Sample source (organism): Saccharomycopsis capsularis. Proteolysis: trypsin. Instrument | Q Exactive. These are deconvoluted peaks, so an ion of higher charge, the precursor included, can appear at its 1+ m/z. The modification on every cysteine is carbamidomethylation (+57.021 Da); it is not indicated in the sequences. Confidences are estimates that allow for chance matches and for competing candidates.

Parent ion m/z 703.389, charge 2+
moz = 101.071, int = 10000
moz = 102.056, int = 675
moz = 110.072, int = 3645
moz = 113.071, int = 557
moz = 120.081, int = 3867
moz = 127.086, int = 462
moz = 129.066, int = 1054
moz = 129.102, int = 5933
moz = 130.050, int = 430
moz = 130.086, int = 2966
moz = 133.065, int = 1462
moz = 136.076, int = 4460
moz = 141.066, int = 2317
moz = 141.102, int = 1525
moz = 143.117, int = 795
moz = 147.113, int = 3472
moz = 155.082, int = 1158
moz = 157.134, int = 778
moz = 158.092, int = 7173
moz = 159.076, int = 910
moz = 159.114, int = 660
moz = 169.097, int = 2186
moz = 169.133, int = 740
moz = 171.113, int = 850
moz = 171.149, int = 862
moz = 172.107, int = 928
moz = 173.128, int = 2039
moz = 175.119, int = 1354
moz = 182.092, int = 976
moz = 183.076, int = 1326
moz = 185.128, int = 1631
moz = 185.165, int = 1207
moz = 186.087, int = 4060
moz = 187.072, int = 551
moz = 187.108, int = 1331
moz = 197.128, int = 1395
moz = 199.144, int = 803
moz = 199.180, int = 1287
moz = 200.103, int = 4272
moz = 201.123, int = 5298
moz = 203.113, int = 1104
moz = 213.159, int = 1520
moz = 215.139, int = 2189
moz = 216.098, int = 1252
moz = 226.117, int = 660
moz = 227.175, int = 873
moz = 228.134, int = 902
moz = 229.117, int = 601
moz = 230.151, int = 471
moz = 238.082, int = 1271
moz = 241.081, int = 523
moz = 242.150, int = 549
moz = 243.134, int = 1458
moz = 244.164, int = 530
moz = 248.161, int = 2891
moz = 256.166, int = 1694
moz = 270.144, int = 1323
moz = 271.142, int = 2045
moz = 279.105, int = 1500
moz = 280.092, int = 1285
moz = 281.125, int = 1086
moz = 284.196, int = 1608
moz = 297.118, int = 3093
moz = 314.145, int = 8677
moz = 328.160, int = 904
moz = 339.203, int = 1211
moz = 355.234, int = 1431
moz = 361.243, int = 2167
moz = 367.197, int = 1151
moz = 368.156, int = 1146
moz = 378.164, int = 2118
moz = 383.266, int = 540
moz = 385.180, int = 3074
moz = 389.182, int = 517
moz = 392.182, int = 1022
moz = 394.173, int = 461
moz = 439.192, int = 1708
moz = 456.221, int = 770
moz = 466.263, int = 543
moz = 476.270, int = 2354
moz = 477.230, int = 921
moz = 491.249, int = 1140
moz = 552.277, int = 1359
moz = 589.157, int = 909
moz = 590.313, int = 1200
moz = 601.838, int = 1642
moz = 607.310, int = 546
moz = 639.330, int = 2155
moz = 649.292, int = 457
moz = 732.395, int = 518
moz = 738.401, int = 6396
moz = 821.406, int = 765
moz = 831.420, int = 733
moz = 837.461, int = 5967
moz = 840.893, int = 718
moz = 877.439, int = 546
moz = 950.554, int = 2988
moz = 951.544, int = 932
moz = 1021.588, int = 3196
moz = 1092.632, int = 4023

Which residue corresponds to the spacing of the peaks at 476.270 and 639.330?
Delta = 163.060; match: tyrosine (Y) (residue mass 163.063).

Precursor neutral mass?
From (m/z − 1.00728) × 2 we get 1404.763 Da.

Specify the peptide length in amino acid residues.
It has 13 residues.

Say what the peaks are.
ion	m/z
y1 +K	147.11
y2 +T	248.16
y3 +I	361.24
y4 +D	476.27
y5 +Y	639.33
y6 +V	738.40
y7 +V	837.46
y8 +L	950.55
y9 +A	1021.59
y10 +A	1092.63
b2 +NA	186.09
b3 +Q	314.15
b4 +A	385.18
b5 +A	456.22
y1-H2O	129.10
y1-NH3	130.09
y2-H2O	230.15
y11-H2O^2+	601.84
b3-NH3	297.12
b4-NH3	368.16
b5-NH3	439.19
b6-NH3	552.28
a2	158.09
internal AL-CO	157.13
internal VV-CO	171.15
internal AQ-CO	172.11
internal AL	185.13
internal LV-CO	185.17
internal IT-H2O	197.13
internal VV	199.14
internal AQ	200.10
internal DI-CO	201.12
internal LV	213.16
internal IT	215.14
internal DI	229.12
internal AAL	256.17
internal AQA	271.14
internal ALV	284.20
internal AALV	355.23
internal VYD	378.16
internal ALVV	383.27
internal YDI	392.18
internal VVYD	477.23
internal VYDI	491.25
Q immonium	101.07
Y immonium	136.08

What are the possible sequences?
NAQAALVVYDITK [0.99]

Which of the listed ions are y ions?
y1, y2, y3, y4, y5, y6, y7, y8, y9 and y10.